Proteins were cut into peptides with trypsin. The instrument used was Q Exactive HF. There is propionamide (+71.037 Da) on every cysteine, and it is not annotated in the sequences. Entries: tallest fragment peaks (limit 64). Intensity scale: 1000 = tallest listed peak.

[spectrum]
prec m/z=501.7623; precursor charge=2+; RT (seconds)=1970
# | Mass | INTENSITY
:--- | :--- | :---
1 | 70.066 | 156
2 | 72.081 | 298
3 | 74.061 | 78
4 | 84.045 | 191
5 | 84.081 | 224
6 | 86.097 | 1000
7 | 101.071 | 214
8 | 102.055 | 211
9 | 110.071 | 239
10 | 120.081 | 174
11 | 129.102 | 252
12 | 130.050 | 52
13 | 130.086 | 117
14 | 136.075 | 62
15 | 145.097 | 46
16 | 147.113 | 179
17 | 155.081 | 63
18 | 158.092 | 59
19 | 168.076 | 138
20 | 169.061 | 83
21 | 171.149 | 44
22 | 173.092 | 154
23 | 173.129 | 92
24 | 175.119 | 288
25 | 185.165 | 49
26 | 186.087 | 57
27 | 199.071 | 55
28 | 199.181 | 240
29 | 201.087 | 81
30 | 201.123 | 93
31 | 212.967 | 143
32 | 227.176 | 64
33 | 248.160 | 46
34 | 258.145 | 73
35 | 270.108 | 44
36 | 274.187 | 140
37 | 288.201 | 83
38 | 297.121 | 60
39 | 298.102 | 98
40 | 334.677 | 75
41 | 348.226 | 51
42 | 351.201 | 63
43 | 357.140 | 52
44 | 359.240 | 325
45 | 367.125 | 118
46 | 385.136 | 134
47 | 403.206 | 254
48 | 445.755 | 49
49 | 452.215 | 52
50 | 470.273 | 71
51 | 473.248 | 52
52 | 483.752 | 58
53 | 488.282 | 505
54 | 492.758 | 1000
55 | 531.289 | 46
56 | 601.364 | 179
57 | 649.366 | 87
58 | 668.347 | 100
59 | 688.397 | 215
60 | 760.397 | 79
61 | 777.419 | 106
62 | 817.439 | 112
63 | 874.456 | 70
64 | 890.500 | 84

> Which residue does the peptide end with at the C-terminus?
Arginine, written R.

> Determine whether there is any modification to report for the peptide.
No modification to report.

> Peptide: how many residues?
Length: 9 residues.

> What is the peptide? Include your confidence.
QGESLEALR
Match confidence: secure

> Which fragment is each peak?
175.119 → y1
288.201 → y2
359.240 → y3
488.282 → y4
601.364 → y5
688.397 → y6
817.439 → y7
874.456 → y8
186.087 → b2
470.273 → y4-H2O
168.076 → b2-H2O
169.061 → b2-NH3
297.121 → b3-H2O
298.102 → b3-NH3
385.136 → b4-NH3
101.071 → a1
158.092 → a2
492.758 → precursor-H2O(2+)
173.092 → int(EA-CO)
173.129 → int(SL-CO)
201.087 → int(EA)
201.123 → int(SL)
84.045 → imm. E-H2O
86.097 → imm. L/I
102.055 → imm. E

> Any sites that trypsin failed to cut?
No missed sites.

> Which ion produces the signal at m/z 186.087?
At m/z 186.087 the ion is b2, which denotes the first 2 residues (QG), charge 1+.

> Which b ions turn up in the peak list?
b2.

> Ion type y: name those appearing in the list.
y1, y2, y3, y4, y5, y6, y7 and y8.